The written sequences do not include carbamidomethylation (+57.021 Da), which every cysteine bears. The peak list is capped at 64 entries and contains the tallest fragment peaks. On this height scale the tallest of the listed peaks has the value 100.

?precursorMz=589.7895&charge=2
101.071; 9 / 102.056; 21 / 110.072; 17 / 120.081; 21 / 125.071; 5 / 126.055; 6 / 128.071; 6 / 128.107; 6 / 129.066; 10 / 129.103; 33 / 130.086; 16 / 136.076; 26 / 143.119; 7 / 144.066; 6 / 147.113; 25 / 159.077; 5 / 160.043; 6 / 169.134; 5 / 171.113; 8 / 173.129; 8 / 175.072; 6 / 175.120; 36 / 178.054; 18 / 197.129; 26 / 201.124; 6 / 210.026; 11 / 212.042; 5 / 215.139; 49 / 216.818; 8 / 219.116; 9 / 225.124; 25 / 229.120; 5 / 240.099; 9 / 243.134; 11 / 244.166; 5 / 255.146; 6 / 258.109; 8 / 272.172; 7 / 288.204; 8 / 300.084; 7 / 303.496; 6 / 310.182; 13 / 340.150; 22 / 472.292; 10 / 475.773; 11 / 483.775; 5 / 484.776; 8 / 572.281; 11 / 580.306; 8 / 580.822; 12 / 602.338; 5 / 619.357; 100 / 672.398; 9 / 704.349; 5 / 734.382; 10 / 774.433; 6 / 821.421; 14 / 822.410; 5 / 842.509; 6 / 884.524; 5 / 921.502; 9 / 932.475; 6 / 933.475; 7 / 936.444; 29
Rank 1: ELDSDPSFIR [99%]
Modifications: none
Molecular formula: C51H79N13O19
Calculated mass: 1177.5615 Da
Mass error: +2.5 ppm
Explained intensity: 45%
Backbone bonds with an ion: 6 of 9
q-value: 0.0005
Precursor neutral mass: 1177.564 Da
Assigned peaks: {"619.357": "y5", "215.139": "a2", "175.120": "y1", "936.444": "y8", "225.124": "b2-18", "340.150": "b3-18", "120.081": "F immonium", "102.056": "a1", "821.421": "y7", "310.182": "y5^2+", "243.134": "b2", "734.382": "y6", "288.204": "y2", "201.124": "LD-28 internal", "602.338": "y5-17", "229.120": "LD internal"}

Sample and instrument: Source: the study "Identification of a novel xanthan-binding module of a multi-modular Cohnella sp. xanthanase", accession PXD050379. Species of origin: Cohnella sp. Recorded for this sample: strain: 56 VKM B-36720; genome: JAZDQE000000000; material: culture supernatant (secretome); extract: in-gel tryptic digest. The digestion used trypsin. Acquisition details: instrument Q Exactive HF, fragmentation HCD.